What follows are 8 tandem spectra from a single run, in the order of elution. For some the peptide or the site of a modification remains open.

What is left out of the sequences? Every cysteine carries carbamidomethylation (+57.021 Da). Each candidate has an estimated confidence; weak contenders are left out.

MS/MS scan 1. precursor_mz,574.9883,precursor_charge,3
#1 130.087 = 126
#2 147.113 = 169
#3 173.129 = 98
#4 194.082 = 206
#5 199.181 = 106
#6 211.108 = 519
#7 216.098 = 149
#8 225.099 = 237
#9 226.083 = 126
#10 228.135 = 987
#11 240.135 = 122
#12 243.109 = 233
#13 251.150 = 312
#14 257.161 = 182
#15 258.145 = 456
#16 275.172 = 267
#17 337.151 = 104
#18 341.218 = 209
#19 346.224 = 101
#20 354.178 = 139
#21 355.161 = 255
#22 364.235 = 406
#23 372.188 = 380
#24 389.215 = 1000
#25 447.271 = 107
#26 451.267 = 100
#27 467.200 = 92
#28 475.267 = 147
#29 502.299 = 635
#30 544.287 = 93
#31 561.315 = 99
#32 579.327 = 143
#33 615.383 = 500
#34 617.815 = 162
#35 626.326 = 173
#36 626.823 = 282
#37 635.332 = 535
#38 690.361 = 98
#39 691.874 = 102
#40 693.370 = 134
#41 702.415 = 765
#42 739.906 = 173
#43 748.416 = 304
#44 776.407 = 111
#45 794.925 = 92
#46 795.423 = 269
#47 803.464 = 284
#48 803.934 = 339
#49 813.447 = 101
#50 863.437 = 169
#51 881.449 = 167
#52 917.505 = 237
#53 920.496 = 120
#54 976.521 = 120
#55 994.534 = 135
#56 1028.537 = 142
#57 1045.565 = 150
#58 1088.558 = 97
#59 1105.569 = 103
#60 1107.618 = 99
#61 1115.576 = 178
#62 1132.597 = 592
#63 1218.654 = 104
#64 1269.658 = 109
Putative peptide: VQLLHSQNTSLINQK - near certain
Matched peaks:
#1 130.087 = 126 <y1-17>
#2 147.113 = 169 <y1>
#3 173.129 = 98 <?>
#4 194.082 = 206 <?>
#5 199.181 = 106 <?>
#6 211.108 = 519 <b2-17>
#7 216.098 = 149 <internal SQ>
#8 225.099 = 237 <internal HS>
#9 226.083 = 126 <?>
#10 228.135 = 987 <b2>
#11 240.135 = 122 <?>
#12 243.109 = 233 <internal QN>
#13 251.150 = 312 <internal LH>
#14 257.161 = 182 <y2-18>
#15 258.145 = 456 <y2-17>
#16 275.172 = 267 <y2>
#17 337.151 = 104 <?>
#18 341.218 = 209 <b3>
#19 346.224 = 101 <?>
#20 354.178 = 139 <?>
#21 355.161 = 255 <?>
#22 364.235 = 406 <internal LLH>
#23 372.188 = 380 <y3-17>
#24 389.215 = 1000 <y3>
#25 447.271 = 107 <?>
#26 451.267 = 100 <internal LLHS>
#27 467.200 = 92 <internal HSQN>
#28 475.267 = 147 <?>
#29 502.299 = 635 <y4>
#30 544.287 = 93 <?>
#31 561.315 = 99 <?>
#32 579.327 = 143 <?>
#33 615.383 = 500 <y5>
#34 617.815 = 162 <?>
#35 626.326 = 173 <y11-18^2+>
#36 626.823 = 282 <y11-17^2+>
#37 635.332 = 535 <y11^2+>
#38 690.361 = 98 <?>
#39 691.874 = 102 <y12^2+>
#40 693.370 = 134 <?>
#41 702.415 = 765 <y6>
#42 739.906 = 173 <y13-17^2+>
#43 748.416 = 304 <y13^2+>
#44 776.407 = 111 <?>
#45 794.925 = 92 <?>
#46 795.423 = 269 <?>
#47 803.464 = 284 <y7>
#48 803.934 = 339 <y14-17^2+>
#49 813.447 = 101 <?>
#50 863.437 = 169 <?>
#51 881.449 = 167 <?>
#52 917.505 = 237 <y8>
#53 920.496 = 120 <b8>
#54 976.521 = 120 <?>
#55 994.534 = 135 <?>
#56 1028.537 = 142 <y9-17>
#57 1045.565 = 150 <y9>
#58 1088.558 = 97 <?>
#59 1105.569 = 103 <?>
#60 1107.618 = 99 <?>
#61 1115.576 = 178 <y10-17>
#62 1132.597 = 592 <y10>
#63 1218.654 = 104 <?>
#64 1269.658 = 109 <y11>

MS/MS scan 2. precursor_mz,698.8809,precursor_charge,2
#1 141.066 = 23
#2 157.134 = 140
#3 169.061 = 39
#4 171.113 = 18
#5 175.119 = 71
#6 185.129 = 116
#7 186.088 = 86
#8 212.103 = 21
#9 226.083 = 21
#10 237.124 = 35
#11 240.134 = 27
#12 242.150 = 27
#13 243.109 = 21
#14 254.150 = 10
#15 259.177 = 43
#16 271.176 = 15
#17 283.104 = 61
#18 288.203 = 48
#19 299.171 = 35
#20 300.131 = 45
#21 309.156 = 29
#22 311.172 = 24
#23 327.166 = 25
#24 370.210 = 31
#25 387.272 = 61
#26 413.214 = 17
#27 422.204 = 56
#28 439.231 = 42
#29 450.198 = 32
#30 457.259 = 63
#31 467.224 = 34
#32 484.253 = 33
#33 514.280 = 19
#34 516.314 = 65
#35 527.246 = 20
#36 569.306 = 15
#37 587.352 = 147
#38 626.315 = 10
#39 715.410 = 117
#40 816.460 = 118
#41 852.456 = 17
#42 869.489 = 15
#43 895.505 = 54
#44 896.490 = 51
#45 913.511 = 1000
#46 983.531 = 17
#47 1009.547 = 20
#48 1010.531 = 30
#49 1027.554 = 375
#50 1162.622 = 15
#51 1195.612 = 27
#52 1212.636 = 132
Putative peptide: ALGQNPTQAEVLR - near certain
Matched peaks:
#1 141.066 = 23 <?>
#2 157.134 = 140 <a2>
#3 169.061 = 39 <?>
#4 171.113 = 18 <internal LG>
#5 175.119 = 71 <y1>
#6 185.129 = 116 <b2>
#7 186.088 = 86 <internal GQ>
#8 212.103 = 21 <internal NP>
#9 226.083 = 21 <?>
#10 237.124 = 35 <?>
#11 240.134 = 27 <?>
#12 242.150 = 27 <b3>
#13 243.109 = 21 <internal QN>
#14 254.150 = 10 <?>
#15 259.177 = 43 <?>
#16 271.176 = 15 <y2-17>
#17 283.104 = 61 <?>
#18 288.203 = 48 <y2>
#19 299.171 = 35 <internal LGQ>
#20 300.131 = 45 <internal GQN>
#21 309.156 = 29 <internal PTQ-18>
#22 311.172 = 24 <?>
#23 327.166 = 25 <internal PTQ>
#24 370.210 = 31 <b4>
#25 387.272 = 61 <y3>
#26 413.214 = 17 <internal LGQN>
#27 422.204 = 56 <?>
#28 439.231 = 42 <?>
#29 450.198 = 32 <?>
#30 457.259 = 63 <y8^2+>
#31 467.224 = 34 <b5-17>
#32 484.253 = 33 <b5>
#33 514.280 = 19 <y9^2+>
#34 516.314 = 65 <y4>
#35 527.246 = 20 <internal PTQAE>
#36 569.306 = 15 <y10-18^2+>
#37 587.352 = 147 <y5>
#38 626.315 = 10 <internal PTQAEV>
#39 715.410 = 117 <y6>
#40 816.460 = 118 <y7>
#41 852.456 = 17 <?>
#42 869.489 = 15 <?>
#43 895.505 = 54 <y8-18>
#44 896.490 = 51 <y8-17>
#45 913.511 = 1000 <y8>
#46 983.531 = 17 <?>
#47 1009.547 = 20 <y9-18>
#48 1010.531 = 30 <y9-17>
#49 1027.554 = 375 <y9>
#50 1162.622 = 15 <?>
#51 1195.612 = 27 <y11-17>
#52 1212.636 = 132 <y11>

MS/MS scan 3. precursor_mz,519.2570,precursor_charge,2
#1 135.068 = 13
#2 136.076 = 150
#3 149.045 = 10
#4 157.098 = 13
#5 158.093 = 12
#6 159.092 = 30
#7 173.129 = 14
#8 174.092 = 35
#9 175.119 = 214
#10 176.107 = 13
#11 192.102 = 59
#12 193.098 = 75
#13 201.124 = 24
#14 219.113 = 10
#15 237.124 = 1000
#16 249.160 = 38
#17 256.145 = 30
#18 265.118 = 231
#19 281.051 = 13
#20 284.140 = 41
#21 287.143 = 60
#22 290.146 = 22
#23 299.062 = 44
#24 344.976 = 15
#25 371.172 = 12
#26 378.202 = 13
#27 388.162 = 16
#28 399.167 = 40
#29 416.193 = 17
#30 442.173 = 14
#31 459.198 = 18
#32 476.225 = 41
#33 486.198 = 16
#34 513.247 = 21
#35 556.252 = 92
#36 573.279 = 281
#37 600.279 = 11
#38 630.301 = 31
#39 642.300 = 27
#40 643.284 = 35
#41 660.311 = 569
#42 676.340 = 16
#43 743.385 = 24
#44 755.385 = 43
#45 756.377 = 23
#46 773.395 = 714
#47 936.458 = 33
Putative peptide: TYISPWDR - near certain
Matched peaks:
#1 135.068 = 13 <?>
#2 136.076 = 150 <imm Y>
#3 149.045 = 10 <?>
#4 157.098 = 13 <?>
#5 158.093 = 12 <y1-17>
#6 159.092 = 30 <imm W>
#7 173.129 = 14 <internal IS-28>
#8 174.092 = 35 <?>
#9 175.119 = 214 <y1>
#10 176.107 = 13 <?>
#11 192.102 = 59 <?>
#12 193.098 = 75 <?>
#13 201.124 = 24 <internal IS>
#14 219.113 = 10 <?>
#15 237.124 = 1000 <a2>
#16 249.160 = 38 <?>
#17 256.145 = 30 <internal PW-28>
#18 265.118 = 231 <b2>
#19 281.051 = 13 <?>
#20 284.140 = 41 <internal PW>
#21 287.143 = 60 <y4^2+>
#22 290.146 = 22 <y2>
#23 299.062 = 44 <?>
#24 344.976 = 15 <?>
#25 371.172 = 12 <internal SPW>
#26 378.202 = 13 <b3>
#27 388.162 = 16 <?>
#28 399.167 = 40 <internal PWD>
#29 416.193 = 17 <?>
#30 442.173 = 14 <?>
#31 459.198 = 18 <y3-17>
#32 476.225 = 41 <y3>
#33 486.198 = 16 <internal SPWD>
#34 513.247 = 21 <?>
#35 556.252 = 92 <y4-17>
#36 573.279 = 281 <y4>
#37 600.279 = 11 <?>
#38 630.301 = 31 <?>
#39 642.300 = 27 <y5-18>
#40 643.284 = 35 <y5-17>
#41 660.311 = 569 <y5>
#42 676.340 = 16 <?>
#43 743.385 = 24 <?>
#44 755.385 = 43 <y6-18>
#45 756.377 = 23 <?>
#46 773.395 = 714 <y6>
#47 936.458 = 33 <y7>

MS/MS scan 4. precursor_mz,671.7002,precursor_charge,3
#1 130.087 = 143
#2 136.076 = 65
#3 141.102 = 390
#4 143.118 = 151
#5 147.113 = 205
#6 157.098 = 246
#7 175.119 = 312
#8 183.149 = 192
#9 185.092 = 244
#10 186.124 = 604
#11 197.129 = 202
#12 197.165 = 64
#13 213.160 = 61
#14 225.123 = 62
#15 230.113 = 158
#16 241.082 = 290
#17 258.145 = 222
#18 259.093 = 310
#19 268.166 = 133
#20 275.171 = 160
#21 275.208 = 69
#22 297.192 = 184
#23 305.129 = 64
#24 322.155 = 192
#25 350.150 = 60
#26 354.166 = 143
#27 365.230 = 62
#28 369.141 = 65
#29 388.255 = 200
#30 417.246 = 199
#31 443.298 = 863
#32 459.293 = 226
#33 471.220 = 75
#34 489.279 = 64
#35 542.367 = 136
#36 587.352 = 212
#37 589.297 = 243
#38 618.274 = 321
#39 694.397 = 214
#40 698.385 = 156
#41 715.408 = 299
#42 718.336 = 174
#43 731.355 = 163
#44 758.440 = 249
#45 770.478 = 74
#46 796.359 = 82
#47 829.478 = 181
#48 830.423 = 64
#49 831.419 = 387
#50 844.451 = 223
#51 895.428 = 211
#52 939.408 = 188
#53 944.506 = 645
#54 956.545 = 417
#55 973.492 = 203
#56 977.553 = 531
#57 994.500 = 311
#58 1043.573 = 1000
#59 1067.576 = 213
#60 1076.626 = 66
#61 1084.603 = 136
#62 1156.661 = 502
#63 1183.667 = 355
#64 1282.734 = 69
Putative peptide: unidentified
Some peaks fit a peptide that may have been co-isolated: QLEEEQQALQK (2+), giving y1 (147.113), y2 (275.171), y3 (388.255), y4 (459.293), y5 (587.352), y6 (715.408), y7 (844.451), y8 (973.492)

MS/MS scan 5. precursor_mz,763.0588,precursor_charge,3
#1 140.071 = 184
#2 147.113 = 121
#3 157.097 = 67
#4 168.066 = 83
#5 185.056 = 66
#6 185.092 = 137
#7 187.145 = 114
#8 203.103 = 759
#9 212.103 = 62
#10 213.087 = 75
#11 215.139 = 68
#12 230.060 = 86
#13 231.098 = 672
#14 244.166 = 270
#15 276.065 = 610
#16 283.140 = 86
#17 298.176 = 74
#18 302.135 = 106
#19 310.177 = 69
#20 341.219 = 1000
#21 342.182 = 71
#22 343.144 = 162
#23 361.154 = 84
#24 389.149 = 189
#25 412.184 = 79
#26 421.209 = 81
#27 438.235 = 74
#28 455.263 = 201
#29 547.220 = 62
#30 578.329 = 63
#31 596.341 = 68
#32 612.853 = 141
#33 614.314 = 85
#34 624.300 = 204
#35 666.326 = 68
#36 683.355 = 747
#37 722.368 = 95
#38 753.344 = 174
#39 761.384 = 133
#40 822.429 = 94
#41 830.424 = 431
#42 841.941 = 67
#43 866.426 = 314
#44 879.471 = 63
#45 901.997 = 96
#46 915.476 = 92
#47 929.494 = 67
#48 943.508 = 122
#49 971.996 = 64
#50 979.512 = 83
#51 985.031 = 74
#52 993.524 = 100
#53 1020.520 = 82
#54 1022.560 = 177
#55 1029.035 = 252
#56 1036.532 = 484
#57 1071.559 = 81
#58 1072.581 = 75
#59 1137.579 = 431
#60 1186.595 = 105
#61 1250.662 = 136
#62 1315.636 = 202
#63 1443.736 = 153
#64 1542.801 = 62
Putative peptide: TEAGATLTVKEDQIFPMNPPK - near certain
Matched peaks:
#1 140.071 = 184 <?>
#2 147.113 = 121 <y1>
#3 157.097 = 67 <?>
#4 168.066 = 83 <?>
#5 185.056 = 66 <?>
#6 185.092 = 137 <?>
#7 187.145 = 114 <internal TL-28>
#8 203.103 = 759 <a2>
#9 212.103 = 62 <internal NP>
#10 213.087 = 75 <b2-18>
#11 215.139 = 68 <internal TL>
#12 230.060 = 86 <?>
#13 231.098 = 672 <b2>
#14 244.166 = 270 <y2>
#15 276.065 = 610 <?>
#16 283.140 = 86 <?>
#17 298.176 = 74 <?>
#18 302.135 = 106 <b3>
#19 310.177 = 69 <?>
#20 341.219 = 1000 <y3>
#21 342.182 = 71 <y6^2+>
#22 343.144 = 162 <internal PMN>
#23 361.154 = 84 <?>
#24 389.149 = 189 <?>
#25 412.184 = 79 <b5-18>
#26 421.209 = 81 <?>
#27 438.235 = 74 <y4-17>
#28 455.263 = 201 <y4>
#29 547.220 = 62 <?>
#30 578.329 = 63 <?>
#31 596.341 = 68 <?>
#32 612.853 = 141 <?>
#33 614.314 = 85 <?>
#34 624.300 = 204 <?>
#35 666.326 = 68 <y6-17>
#36 683.355 = 747 <y6>
#37 722.368 = 95 <y12^2+>
#38 753.344 = 174 <?>
#39 761.384 = 133 <?>
#40 822.429 = 94 <y14^2+>
#41 830.424 = 431 <y7>
#42 841.941 = 67 <?>
#43 866.426 = 314 <?>
#44 879.471 = 63 <?>
#45 901.997 = 96 <?>
#46 915.476 = 92 <?>
#47 929.494 = 67 <y16^2+>
#48 943.508 = 122 <y8>
#49 971.996 = 64 <?>
#50 979.512 = 83 <?>
#51 985.031 = 74 <?>
#52 993.524 = 100 <y18^2+>
#53 1020.520 = 82 <y19-17^2+>
#54 1022.560 = 177 <?>
#55 1029.035 = 252 <y19^2+>
#56 1036.532 = 484 <?>
#57 1071.559 = 81 <y9>
#58 1072.581 = 75 <?>
#59 1137.579 = 431 <?>
#60 1186.595 = 105 <y10>
#61 1250.662 = 136 <?>
#62 1315.636 = 202 <y11>
#63 1443.736 = 153 <y12>
#64 1542.801 = 62 <y13>

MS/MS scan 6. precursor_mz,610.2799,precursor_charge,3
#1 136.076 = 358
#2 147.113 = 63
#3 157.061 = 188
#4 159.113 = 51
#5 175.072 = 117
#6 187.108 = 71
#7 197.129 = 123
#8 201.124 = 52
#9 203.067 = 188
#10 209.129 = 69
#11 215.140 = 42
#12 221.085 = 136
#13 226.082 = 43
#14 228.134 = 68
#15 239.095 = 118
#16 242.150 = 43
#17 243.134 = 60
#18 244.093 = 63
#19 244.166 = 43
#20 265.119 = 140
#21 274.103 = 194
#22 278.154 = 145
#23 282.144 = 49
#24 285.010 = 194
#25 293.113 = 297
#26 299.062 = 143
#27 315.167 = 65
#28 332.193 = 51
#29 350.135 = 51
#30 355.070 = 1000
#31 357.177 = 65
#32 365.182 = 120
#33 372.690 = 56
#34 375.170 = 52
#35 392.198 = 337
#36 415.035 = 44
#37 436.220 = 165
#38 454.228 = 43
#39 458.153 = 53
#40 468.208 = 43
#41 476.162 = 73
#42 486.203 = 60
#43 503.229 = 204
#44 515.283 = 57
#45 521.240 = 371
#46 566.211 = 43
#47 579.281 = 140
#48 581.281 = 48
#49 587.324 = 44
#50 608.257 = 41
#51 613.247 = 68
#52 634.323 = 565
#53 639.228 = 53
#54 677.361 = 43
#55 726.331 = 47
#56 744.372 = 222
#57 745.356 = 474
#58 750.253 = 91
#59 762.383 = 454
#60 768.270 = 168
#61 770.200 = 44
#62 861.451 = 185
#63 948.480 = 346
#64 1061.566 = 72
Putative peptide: SDSGEYELSVQIENMK - near certain
Matched peaks:
#1 136.076 = 358 <imm Y>
#2 147.113 = 63 <y1>
#3 157.061 = 188 <?>
#4 159.113 = 51 <internal SV-28>
#5 175.072 = 117 <a2>
#6 187.108 = 71 <internal SV>
#7 197.129 = 123 <?>
#8 201.124 = 52 <internal LS>
#9 203.067 = 188 <b2>
#10 209.129 = 69 <?>
#11 215.140 = 42 <internal EL-28>
#12 221.085 = 136 <?>
#13 226.082 = 43 <internal EN-18>
#14 228.134 = 68 <internal VQ>
#15 239.095 = 118 <?>
#16 242.150 = 43 <internal QI>
#17 243.134 = 60 <internal EL>
#18 244.093 = 63 <internal EN>
#19 244.166 = 43 <?>
#20 265.119 = 140 <internal EY-28>
#21 274.103 = 194 <internal SGE>
#22 278.154 = 145 <y2>
#23 282.144 = 49 <?>
#24 285.010 = 194 <?>
#25 293.113 = 297 <internal EY>
#26 299.062 = 143 <?>
#27 315.167 = 65 <internal SVQ>
#28 332.193 = 51 <?>
#29 350.135 = 51 <internal GEY>
#30 355.070 = 1000 <?>
#31 357.177 = 65 <internal IEN>
#32 365.182 = 120 <?>
#33 372.690 = 56 <y6-18^2+>
#34 375.170 = 52 <y3-17>
#35 392.198 = 337 <y3>
#36 415.035 = 44 <?>
#37 436.220 = 165 <?>
#38 454.228 = 43 <?>
#39 458.153 = 53 <b5-18>
#40 468.208 = 43 <?>
#41 476.162 = 73 <b5>
#42 486.203 = 60 <?>
#43 503.229 = 204 <y4-18>
#44 515.283 = 57 <?>
#45 521.240 = 371 <y4>
#46 566.211 = 43 <?>
#47 579.281 = 140 <?>
#48 581.281 = 48 <?>
#49 587.324 = 44 <?>
#50 608.257 = 41 <?>
#51 613.247 = 68 <?>
#52 634.323 = 565 <y5>
#53 639.228 = 53 <b6>
#54 677.361 = 43 <?>
#55 726.331 = 47 <?>
#56 744.372 = 222 <y6-18>
#57 745.356 = 474 <y6-17>
#58 750.253 = 91 <b7-18>
#59 762.383 = 454 <y6>
#60 768.270 = 168 <b7>
#61 770.200 = 44 <?>
#62 861.451 = 185 <y7>
#63 948.480 = 346 <y8>
#64 1061.566 = 72 <y9>

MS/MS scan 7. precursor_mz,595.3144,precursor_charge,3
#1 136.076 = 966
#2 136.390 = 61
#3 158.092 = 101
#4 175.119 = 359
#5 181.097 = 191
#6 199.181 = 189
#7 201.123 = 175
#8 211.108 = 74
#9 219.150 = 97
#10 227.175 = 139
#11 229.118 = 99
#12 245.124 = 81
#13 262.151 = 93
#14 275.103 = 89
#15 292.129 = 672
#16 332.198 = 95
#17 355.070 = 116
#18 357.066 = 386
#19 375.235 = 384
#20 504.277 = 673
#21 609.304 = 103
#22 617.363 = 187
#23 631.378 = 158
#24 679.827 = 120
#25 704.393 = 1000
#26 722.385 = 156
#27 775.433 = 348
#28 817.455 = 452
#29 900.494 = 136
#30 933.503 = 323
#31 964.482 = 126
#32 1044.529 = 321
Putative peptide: YQIAFVEGTASLEISR - near certain
Matched peaks:
#1 136.076 = 966 <imm Y>
#2 136.390 = 61 <?>
#3 158.092 = 101 <y1-17>
#4 175.119 = 359 <y1>
#5 181.097 = 191 <?>
#6 199.181 = 189 <?>
#7 201.123 = 175 <internal SL>
#8 211.108 = 74 <internal VE-18>
#9 219.150 = 97 <?>
#10 227.175 = 139 <?>
#11 229.118 = 99 <internal VE>
#12 245.124 = 81 <y2-17>
#13 262.151 = 93 <y2>
#14 275.103 = 89 <b2-17>
#15 292.129 = 672 <b2>
#16 332.198 = 95 <internal IAF>
#17 355.070 = 116 <?>
#18 357.066 = 386 <?>
#19 375.235 = 384 <y3>
#20 504.277 = 673 <y4>
#21 609.304 = 103 <?>
#22 617.363 = 187 <y5>
#23 631.378 = 158 <?>
#24 679.827 = 120 <?>
#25 704.393 = 1000 <y6>
#26 722.385 = 156 <b6>
#27 775.433 = 348 <y7>
#28 817.455 = 452 <?>
#29 900.494 = 136 <?>
#30 933.503 = 323 <y9>
#31 964.482 = 126 <?>
#32 1044.529 = 321 <y10-18>

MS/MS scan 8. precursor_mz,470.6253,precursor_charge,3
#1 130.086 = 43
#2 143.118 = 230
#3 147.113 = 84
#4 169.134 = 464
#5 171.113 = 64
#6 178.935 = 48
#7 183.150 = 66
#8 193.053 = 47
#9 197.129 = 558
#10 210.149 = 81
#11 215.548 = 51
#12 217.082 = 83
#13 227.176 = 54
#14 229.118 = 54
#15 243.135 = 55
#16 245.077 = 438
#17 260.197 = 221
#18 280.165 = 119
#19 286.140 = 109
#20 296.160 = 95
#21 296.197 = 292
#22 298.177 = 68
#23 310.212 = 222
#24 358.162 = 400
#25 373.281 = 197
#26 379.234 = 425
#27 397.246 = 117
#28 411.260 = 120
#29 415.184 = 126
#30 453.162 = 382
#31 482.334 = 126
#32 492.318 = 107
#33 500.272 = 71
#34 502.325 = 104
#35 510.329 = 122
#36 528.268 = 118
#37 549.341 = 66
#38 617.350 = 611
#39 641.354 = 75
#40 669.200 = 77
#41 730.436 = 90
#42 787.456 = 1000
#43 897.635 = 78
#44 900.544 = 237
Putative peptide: ISLPVIGLDELLK - near certain
Matched peaks:
#1 130.086 = 43 <y1-17>
#2 143.118 = 230 <?>
#3 147.113 = 84 <y1>
#4 169.134 = 464 <?>
#5 171.113 = 64 <?>
#6 178.935 = 48 <?>
#7 183.150 = 66 <?>
#8 193.053 = 47 <?>
#9 197.129 = 558 <?>
#10 210.149 = 81 <?>
#11 215.548 = 51 <?>
#12 217.082 = 83 <?>
#13 227.176 = 54 <?>
#14 229.118 = 54 <?>
#15 243.135 = 55 <?>
#16 245.077 = 438 <?>
#17 260.197 = 221 <y2>
#18 280.165 = 119 <internal SLP-18>
#19 286.140 = 109 <internal GLD>
#20 296.160 = 95 <?>
#21 296.197 = 292 <b3-18>
#22 298.177 = 68 <internal SLP>
#23 310.212 = 222 <internal LPV>
#24 358.162 = 400 <internal LDE>
#25 373.281 = 197 <y3>
#26 379.234 = 425 <?>
#27 397.246 = 117 <internal SLPV>
#28 411.260 = 120 <b4>
#29 415.184 = 126 <internal GLDE>
#30 453.162 = 382 <?>
#31 482.334 = 126 <a5>
#32 492.318 = 107 <b5-18>
#33 500.272 = 71 <?>
#34 502.325 = 104 <y4>
#35 510.329 = 122 <b5>
#36 528.268 = 118 <?>
#37 549.341 = 66 <?>
#38 617.350 = 611 <y5>
#39 641.354 = 75 <?>
#40 669.200 = 77 <?>
#41 730.436 = 90 <y6>
#42 787.456 = 1000 <y7>
#43 897.635 = 78 <?>
#44 900.544 = 237 <y8>

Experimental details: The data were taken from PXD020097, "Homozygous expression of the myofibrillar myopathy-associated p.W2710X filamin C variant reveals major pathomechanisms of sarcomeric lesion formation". Species: Mus musculus. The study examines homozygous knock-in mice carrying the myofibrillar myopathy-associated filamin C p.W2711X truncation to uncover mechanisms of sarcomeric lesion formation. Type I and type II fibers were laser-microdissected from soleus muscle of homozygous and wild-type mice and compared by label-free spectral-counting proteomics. Experimental condition: material: soleus muscle fiber sarcoplasm, laser-microdissected; extract: tryptic digest. The peptides come from proteins digested with trypsin. Source instrument: Q Exactive.